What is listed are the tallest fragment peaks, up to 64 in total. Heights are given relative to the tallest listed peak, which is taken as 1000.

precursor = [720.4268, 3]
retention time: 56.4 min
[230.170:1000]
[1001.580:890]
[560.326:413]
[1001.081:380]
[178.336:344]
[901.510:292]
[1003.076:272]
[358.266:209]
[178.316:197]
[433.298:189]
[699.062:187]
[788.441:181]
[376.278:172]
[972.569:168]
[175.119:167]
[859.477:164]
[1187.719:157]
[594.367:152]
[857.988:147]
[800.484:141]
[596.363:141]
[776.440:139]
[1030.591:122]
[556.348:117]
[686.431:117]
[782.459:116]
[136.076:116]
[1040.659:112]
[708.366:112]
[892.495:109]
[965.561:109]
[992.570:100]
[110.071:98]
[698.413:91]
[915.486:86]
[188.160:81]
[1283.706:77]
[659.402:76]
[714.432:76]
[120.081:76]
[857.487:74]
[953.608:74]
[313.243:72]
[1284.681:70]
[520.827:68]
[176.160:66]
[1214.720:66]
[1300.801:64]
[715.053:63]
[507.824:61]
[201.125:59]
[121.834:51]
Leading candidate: K[TMT6plex]SDVEAIFSK[TMT6plex]YGK[TMT6plex], favoured; or [TMT6plex]-KSDVEAIFSK[TMT6plex]YGK[TMT6plex], outside chance
The fragments leave the site open.
Precursor neutral mass: 2158.259 Da
Interpreted peaks under the best match:
* 230.170 = cleaved tag
* 560.326 = b(3)+
* 901.510 = y(12)++
* 358.266 = y(1)-H2O+
* 433.298 = y(2)+
* 788.441 = b(5)+
* 376.278 = y(1)+
* 972.569 = b(7)+
* 859.477 = b(6)+
* 1187.719 = y(6)+
* 594.367 = y(6)++
* 857.988 = y(11)++
* 800.484 = y(10)++
* 596.363 = y(3)+
* 686.431 = y(8)++
* 782.459 = b(10)++
* 136.076 = imm Y
* 1040.659 = y(5)+
* 892.495 = b(12)++
* 659.402 = b(4)+
* 714.432 = p-H2O+++
* 120.081 = imm F
* 953.608 = y(4)+
* 520.827 = y(5)++
* 1300.801 = y(7)+

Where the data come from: Material from Homo sapiens was analysed. Conditions of this sample: material: cultured cells. Proteins were proteolysed with trypsin. Instrument and fragmentation method: Orbitrap Fusion Lumos, HCD.